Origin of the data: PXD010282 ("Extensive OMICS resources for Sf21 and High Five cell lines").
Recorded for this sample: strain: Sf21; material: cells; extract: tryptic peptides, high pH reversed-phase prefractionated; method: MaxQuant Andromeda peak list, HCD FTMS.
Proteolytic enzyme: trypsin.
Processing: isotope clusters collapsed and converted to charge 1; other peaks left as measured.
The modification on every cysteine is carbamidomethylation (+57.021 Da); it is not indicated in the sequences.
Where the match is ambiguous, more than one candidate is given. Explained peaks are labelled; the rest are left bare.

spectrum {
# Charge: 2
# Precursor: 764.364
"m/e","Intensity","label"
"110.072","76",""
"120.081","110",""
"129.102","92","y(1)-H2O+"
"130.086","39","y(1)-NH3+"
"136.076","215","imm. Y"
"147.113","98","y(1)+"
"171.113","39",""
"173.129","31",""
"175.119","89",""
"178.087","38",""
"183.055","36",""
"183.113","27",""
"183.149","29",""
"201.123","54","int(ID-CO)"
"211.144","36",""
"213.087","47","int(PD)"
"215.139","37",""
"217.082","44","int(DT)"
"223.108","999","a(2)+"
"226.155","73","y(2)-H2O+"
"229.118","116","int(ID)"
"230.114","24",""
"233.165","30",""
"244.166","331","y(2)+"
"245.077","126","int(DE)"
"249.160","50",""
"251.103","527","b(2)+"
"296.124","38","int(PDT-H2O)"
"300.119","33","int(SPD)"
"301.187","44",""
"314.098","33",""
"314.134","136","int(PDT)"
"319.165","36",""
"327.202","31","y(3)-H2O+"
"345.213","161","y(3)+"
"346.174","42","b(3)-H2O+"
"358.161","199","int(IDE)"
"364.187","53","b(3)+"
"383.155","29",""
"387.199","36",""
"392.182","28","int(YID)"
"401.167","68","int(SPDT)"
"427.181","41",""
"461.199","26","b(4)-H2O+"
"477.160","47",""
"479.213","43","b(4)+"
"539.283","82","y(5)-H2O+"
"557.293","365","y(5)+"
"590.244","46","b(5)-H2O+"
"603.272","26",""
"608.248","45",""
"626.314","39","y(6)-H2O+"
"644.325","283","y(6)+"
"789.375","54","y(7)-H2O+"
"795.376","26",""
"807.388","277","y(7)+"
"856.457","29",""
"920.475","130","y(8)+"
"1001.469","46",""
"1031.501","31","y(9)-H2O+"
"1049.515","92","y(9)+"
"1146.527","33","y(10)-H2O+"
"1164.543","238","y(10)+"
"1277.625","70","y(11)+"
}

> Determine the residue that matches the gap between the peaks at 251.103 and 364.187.
Observed difference: 113.084. Matching residue: leucine or isoleucine (L/I). Residue mass: 113.084.

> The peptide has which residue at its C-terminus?
Lysine (K).

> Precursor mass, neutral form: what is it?
With 1.00728 as the proton mass, (m/z − 1.00728) × 2 = 1526.713 Da.

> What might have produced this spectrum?
SYIDELYSPDTPK
Probability correct: 99%

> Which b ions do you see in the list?
b2, b3 and b4.

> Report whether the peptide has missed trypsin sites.
Missed sites: 0.

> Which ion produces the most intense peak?
m/z 223.108 is labelled a(2)+, which refers to the first 2 residues (SY), charge 1+, minus CO.

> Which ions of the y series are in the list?
y1, y2, y3, y5, y6, y7, y8, y9, y10 and y11.